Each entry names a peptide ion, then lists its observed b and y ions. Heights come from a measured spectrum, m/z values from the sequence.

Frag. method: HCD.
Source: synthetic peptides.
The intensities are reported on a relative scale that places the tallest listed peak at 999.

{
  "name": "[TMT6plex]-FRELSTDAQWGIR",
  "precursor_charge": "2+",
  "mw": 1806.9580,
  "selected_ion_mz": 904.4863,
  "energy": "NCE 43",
  "ions": {"175.119": [839, "y1"], "288.203": [70, "y2"], "345.224": [130, "y3"], "377.239": [240, "b1"], "531.304": [160, "y4"], "533.340": [140, "b2"], "539.790": [729, "b7^2+"], "575.309": [130, "b8^2+"], "639.338": [140, "b9^2+"], "659.362": [70, "y5"], "662.382": [60, "b3"], "730.399": [999, "y6"], "760.888": [70, "b11^2+"], "963.546": [40, "b6"], "1033.506": [70, "y9"], "1078.573": [539, "b7"], "1146.590": [90, "y10"], "1149.610": [90, "b8"], "1275.633": [60, "y11"], "1277.669": [90, "b9"]}
}

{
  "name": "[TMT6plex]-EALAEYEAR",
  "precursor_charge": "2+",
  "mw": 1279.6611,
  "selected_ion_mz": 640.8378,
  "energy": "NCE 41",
  "ions": {"175.119": [669, "y1"], "246.156": [999, "y2"], "359.213": [440, "b1"], "375.199": [50, "y3"], "430.250": [500, "b2"], "538.262": [310, "y4"], "543.334": [529, "b3"], "614.371": [559, "b4"], "667.305": [50, "y5"], "738.342": [140, "y6"], "743.414": [879, "b5"], "851.426": [100, "y7"], "906.477": [210, "b6"], "922.463": [290, "y8"], "1035.520": [130, "b7"]}
}

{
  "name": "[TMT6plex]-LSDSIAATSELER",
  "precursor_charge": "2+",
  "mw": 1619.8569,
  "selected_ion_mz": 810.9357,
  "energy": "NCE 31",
  "ions": {"175.119": [529, "y1"], "304.162": [20, "y2"], "343.254": [440, "b1"], "417.246": [250, "y3"], "430.286": [130, "b2"], "545.313": [999, "b3"], "632.345": [170, "b4"], "633.320": [70, "y5"], "734.368": [100, "y6"], "745.429": [220, "b5"], "805.405": [130, "y7"], "816.466": [280, "b6"], "876.442": [260, "y8"], "887.504": [200, "b7"], "988.551": [150, "b8"], "1075.583": [50, "b9"], "1076.558": [869, "y10"], "1191.585": [150, "y11"], "1204.626": [240, "b10"], "1278.617": [440, "y12"], "1317.710": [60, "b11"], "1446.753": [250, "b12"]}
}

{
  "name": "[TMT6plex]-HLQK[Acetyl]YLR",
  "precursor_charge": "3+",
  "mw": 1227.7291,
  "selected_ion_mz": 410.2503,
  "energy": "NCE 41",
  "ions": {"175.119": [430, "y1"], "184.118": [130, "b1^2+"], "288.203": [120, "y2"], "367.229": [999, "b1"], "451.266": [290, "y3"], "480.313": [170, "b2"], "608.372": [80, "b3"], "621.372": [160, "y4"], "749.430": [70, "y5"], "862.515": [30, "y6"]}
}

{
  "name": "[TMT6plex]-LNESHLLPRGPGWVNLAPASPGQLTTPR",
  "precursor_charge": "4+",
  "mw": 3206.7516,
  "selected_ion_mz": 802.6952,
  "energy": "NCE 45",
  "ions": {"175.119": [450, "y1"], "272.172": [240, "y2"], "343.254": [689, "b1"], "373.219": [70, "y3"], "405.719": [519, "b5^2+"], "435.246": [60, "y8^2+"], "457.297": [220, "b2"], "462.261": [180, "b6^2+"], "474.267": [170, "y4"], "518.803": [80, "b7^2+"], "562.981": [40, "b13^3+"], "586.340": [470, "b3"], "587.351": [240, "y5"], "598.325": [40, "y12^2+"], "645.380": [220, "b9^2+"], "673.372": [769, "b4"], "715.410": [110, "y6"], "722.417": [140, "b11^2+"], "750.928": [410, "b12^2+"], "751.422": [320, "b19^3+"], "772.431": [300, "y7"], "780.432": [40, "b20^3+"], "810.431": [410, "b5"], "843.968": [500, "b13^2+"], "869.484": [689, "y8"], "893.502": [160, "b14^2+"], "923.515": [290, "b6"], "950.523": [659, "b15^2+"], "956.516": [260, "y9"], "1027.553": [240, "y10"], "1036.599": [370, "b7"], "1124.606": [999, "y11"], "1126.629": [130, "b19^2+"], "1195.643": [120, "y12"]}
}

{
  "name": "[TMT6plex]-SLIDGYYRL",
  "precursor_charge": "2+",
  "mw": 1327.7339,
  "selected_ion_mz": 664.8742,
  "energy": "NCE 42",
  "ions": {"132.102": [44, "y1"], "288.203": [111, "y2"], "317.202": [744, "b1"], "430.286": [744, "b2"], "451.266": [67, "y3"], "543.370": [311, "b3"], "599.327": [44, "b8^2+"], "614.330": [11, "y4"], "658.397": [799, "b4"], "671.351": [999, "y5"], "715.419": [721, "b5"], "786.378": [122, "y6"], "878.482": [244, "b6"], "899.462": [111, "y7"], "1012.546": [44, "y8"]}
}

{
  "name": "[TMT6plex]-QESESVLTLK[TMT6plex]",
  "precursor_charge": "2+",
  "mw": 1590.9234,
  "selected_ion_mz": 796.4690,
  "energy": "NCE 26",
  "ions": {"358.229": [629, "b1"], "376.276": [999, "y1"], "487.271": [659, "b2"], "489.360": [480, "y2"], "574.303": [210, "b3"], "590.407": [779, "y3"], "703.346": [519, "b4"], "703.492": [679, "y4"], "790.378": [400, "b5"], "802.560": [210, "y5"], "889.446": [559, "b6"], "889.592": [460, "y6"], "1002.531": [669, "b7"], "1018.635": [170, "y7"], "1103.578": [460, "b8"], "1105.667": [599, "y8"], "1216.662": [290, "b9"], "1234.709": [549, "y9"]}
}

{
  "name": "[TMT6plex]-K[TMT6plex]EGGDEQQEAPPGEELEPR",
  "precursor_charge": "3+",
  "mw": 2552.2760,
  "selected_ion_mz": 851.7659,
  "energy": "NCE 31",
  "ions": {"175.119": [21, "y1"], "272.172": [273, "y2"], "358.739": [42, "b2^2+"], "401.214": [11, "y3"], "463.733": [53, "y8^2+"], "473.274": [273, "b5^2+"], "512.259": [494, "y9^2+"], "514.298": [42, "y4"], "537.795": [95, "b6^2+"], "547.777": [21, "y10^2+"], "587.428": [11, "b1"], "601.825": [168, "b7^2+"], "643.341": [53, "y5"], "665.854": [305, "b8^2+"], "730.375": [757, "b9^2+"], "765.894": [999, "b10^2+"], "814.420": [63, "b11^2+"], "829.405": [63, "y7"], "926.458": [221, "y8"], "945.541": [42, "b5"], "955.978": [32, "b14^2+"], "1020.500": [32, "b15^2+"], "1023.511": [757, "y9"], "1074.583": [32, "b6"], "1077.042": [21, "b16^2+"], "1094.548": [189, "y10"], "1141.563": [105, "b17^2+"], "1190.089": [21, "b18^2+"], "1202.642": [53, "b7"], "1223.590": [105, "y11"], "1330.700": [11, "b8"], "1351.649": [42, "y12"], "1459.743": [53, "b9"], "1530.780": [179, "b10"], "1608.750": [42, "y14"]}
}

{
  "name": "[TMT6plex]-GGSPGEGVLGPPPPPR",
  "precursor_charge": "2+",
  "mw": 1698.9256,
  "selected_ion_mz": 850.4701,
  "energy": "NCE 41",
  "ions": {"175.119": [270, "y1"], "272.172": [130, "y2"], "287.192": [220, "b1"], "344.213": [340, "b2"], "369.224": [190, "y3"], "431.245": [709, "b3"], "466.277": [420, "y4"], "528.298": [10, "b4"], "563.330": [310, "y5"], "585.319": [160, "b5"], "660.383": [400, "y6"], "707.378": [50, "y15^2+"], "714.362": [360, "b6"], "717.404": [370, "y7"], "771.383": [999, "b7"], "830.488": [210, "y8"], "870.452": [669, "b8"], "929.557": [50, "y9"], "983.536": [250, "b9"], "986.578": [410, "y10"], "1040.557": [889, "b10"], "1115.621": [40, "y11"], "1137.610": [40, "b11"], "1172.642": [90, "y12"], "1269.695": [410, "y13"], "1356.727": [50, "y14"], "1413.749": [70, "y15"]}
}